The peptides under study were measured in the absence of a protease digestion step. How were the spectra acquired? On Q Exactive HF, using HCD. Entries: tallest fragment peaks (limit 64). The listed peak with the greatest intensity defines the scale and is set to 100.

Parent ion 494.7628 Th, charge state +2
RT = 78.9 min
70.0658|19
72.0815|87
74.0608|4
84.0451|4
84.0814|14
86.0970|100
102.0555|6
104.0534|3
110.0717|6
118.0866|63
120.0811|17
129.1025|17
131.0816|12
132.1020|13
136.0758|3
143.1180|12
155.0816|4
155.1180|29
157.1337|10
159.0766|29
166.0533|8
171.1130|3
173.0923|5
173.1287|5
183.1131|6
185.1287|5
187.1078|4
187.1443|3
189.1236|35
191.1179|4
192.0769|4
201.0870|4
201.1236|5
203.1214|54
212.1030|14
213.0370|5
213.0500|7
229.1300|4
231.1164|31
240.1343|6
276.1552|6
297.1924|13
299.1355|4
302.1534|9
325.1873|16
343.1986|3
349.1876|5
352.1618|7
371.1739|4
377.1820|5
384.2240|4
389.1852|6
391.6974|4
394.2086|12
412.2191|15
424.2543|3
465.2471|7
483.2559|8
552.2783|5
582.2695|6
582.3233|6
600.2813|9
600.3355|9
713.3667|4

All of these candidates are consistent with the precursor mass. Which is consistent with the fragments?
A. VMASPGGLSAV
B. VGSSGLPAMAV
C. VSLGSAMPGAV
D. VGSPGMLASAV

Option A, VMASPGGLSAV.

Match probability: 0.99
Identified fragments: 70.0658 [imm P], 72.0815 [imm V], 86.0970 [imm L/I], 104.0534 [imm M], 118.0866 [y1], 131.0816 [int. AS-CO], 155.0816 [int. PG], 159.0766 [int. AS], 171.1130 [y2-H2O], 173.1287 [int. LS-CO], 183.1131 [int. LS-H2O], 189.1236 [y2], 201.1236 [int. LS], 203.1214 [a2], 212.1030 [int. PGG], 231.1164 [b2], 276.1552 [y3], 299.1355 [int. SPGG], 302.1534 [b3], 325.1873 [int. PGGL], 371.1739 [b4-H2O], 389.1852 [b4], 412.2191 [int. PGGLS], 483.2559 [int. PGGLSA], 582.2695 [b7-H2O], 582.3233 [y7-H2O], 600.2813 [b7], 600.3355 [y7], 713.3667 [b8]